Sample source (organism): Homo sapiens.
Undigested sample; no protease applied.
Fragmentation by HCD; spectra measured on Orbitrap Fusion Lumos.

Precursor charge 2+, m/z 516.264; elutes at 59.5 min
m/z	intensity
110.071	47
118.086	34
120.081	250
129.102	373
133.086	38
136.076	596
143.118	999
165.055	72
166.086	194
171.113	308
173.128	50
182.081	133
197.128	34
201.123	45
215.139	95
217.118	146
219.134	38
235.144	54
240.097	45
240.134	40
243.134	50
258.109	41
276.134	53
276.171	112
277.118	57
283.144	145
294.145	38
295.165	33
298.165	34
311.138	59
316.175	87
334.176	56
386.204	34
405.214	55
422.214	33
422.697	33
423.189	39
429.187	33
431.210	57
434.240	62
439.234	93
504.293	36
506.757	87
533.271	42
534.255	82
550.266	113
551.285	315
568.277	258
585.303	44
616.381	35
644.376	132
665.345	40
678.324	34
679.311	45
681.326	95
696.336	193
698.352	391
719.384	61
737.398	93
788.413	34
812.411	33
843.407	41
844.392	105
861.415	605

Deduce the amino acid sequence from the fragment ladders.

Precursor: m/z 516.264; charge: 2+; neutral mass: 1030.513 Da.

y ions, from the C-terminus, starting at water plus a proton (19.018):
y1 166.086: +147.068 = F
y2 294.145: +128.059 = Q
y3 423.189: +129.044 = E
y4 551.285: +128.096 = K
y5 698.352: +147.067 = F
y6 861.415: +163.063 = Y
From: last y ion; to: whole peptide (MH+); difference: 170.11 = tentatively A + V, or G + L/I, order unknown

From a start of one proton (1.007), the b ions read from the N-terminal end:
b2 171.113: +170.106 = tentatively A + V, or G + L/I, order unknown
b3 334.176: +163.063 = Y

These singly charged ions give only part of the sequence: <170.106>YFKEQF.

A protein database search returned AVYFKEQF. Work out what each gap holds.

170.106 = AV (calculated 170.106)
Its calculated mass is 1030.512 Da, and the precursor gives 1030.513.

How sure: 99%
Ion assignments:
166.086 y1+
294.145 y2+
423.189 y3+
551.285 y4+
698.352 y5+
861.415 y6+
431.210 y6++
171.113 b2+
334.176 b3+
276.134 y2-H2O+
277.118 y2-NH3+
533.271 y4-H2O+
534.255 y4-NH3+
681.326 y5-NH3+
843.407 y6-H2O+
844.392 y6-NH3+
422.697 y6-NH3++
143.118 a2+
240.097 int EQ-H2O
258.109 int EQ
276.171 int FK
283.144 int YF-CO
311.138 int YF
386.204 int KEQ
405.214 int FKE
439.234 int YFK
568.277 int YFKE
120.081 imm F
136.076 imm Y